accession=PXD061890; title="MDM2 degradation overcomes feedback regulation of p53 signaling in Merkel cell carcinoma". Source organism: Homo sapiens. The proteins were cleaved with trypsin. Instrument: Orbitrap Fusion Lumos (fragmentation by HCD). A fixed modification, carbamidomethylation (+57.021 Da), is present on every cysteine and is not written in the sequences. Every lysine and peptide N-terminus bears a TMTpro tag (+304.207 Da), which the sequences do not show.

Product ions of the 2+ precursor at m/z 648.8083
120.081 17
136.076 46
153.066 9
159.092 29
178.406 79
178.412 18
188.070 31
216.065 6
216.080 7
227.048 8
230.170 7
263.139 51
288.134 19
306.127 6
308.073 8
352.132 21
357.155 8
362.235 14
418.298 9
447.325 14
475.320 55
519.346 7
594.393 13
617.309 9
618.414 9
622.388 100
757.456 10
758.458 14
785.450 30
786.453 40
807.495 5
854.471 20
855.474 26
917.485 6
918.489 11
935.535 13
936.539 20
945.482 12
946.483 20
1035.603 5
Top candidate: GLFYCM(+15.99)W
Chance of being right: 98%
Close rivals: none in contention
Modifications: oxidation on M6
Calculated mass: 1295.6003 Da
Precursor mass error: +1.3 ppm
Intensity explained: 47%
Backbone bonds with an ion: 5 of 6
Observed mass: 1295.602 Da
Order not fixed by the main ion series: M6-W7
Assigned peaks: imm(F) at 120.081, imm(Y) at 136.076, imm(W) at 159.092, y2-CH4SO at 288.134, int. CM(+15.99) at 308.073, y2 at 352.132, b1 at 362.235, a2 at 447.325, b2 at 475.320, a3 at 594.393, b3 at 622.388, a4 at 757.456, b4 at 785.450, a5 at 917.485, b5 at 945.482